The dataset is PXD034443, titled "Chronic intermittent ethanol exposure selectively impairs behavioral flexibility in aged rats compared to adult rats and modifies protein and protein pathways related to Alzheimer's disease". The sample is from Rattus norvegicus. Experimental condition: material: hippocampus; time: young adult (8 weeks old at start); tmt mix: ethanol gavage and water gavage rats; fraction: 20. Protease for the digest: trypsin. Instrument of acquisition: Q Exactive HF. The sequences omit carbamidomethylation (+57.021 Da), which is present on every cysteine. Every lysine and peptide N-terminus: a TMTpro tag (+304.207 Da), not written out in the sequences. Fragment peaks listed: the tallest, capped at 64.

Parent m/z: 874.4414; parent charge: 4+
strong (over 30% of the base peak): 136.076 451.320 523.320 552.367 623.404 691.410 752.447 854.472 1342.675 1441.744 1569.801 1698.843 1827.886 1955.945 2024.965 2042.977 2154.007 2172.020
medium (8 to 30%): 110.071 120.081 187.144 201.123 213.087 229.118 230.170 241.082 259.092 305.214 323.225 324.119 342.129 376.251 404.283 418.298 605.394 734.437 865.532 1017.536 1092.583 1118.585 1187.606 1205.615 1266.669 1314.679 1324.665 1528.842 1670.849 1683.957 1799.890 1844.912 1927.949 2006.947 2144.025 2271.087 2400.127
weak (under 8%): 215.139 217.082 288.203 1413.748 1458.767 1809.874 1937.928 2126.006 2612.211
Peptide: AFPAYYTSHVQEEQSEVEETIEATK
Posterior probability: 99%
Elemental formula: C143[13C]14H238N32[15N]4O53
Calculated mass: 3493.7386 Da
Intensity explained: 89%
Bond coverage: 22 of 24
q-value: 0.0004
Source protein: Neurofilament light polypeptide (Nefl, P19527)
Protein positions: 439-463
Organism: Rattus norvegicus
Assigned peaks:
110.071	imm. H
120.081	imm. F
136.076	imm. Y
187.144	internal TI-28
201.123	internal EV-28
215.139	internal TI
217.082	internal SE
229.118	internal EV
241.082	internal EE-18
259.092	internal EE
305.214	tag ion
376.251	b1
451.320	y1
523.320	b2
552.367	y2
605.394	y3-18
623.404	y3
691.410	b4
734.437	y4-18
752.447	y4
854.472	b5
865.532	y5
1017.536	b6
1118.585	b7
1187.606	b8-18
1205.615	b8
1314.679	a9
1324.665	b9-18
1342.675	b9
1413.748	a10
1441.744	b10
1569.801	b11
1670.849	a12
1698.843	b12
1799.890	a13
1809.874	b13-18
1827.886	b13
1927.949	a14
1937.928	b14-18
1955.945	b14
2024.965	b15-18
2042.977	b15
2144.025	a16
2154.007	b16-18
2172.020	b16
2271.087	b17
2400.127	b18
2612.211	b20-18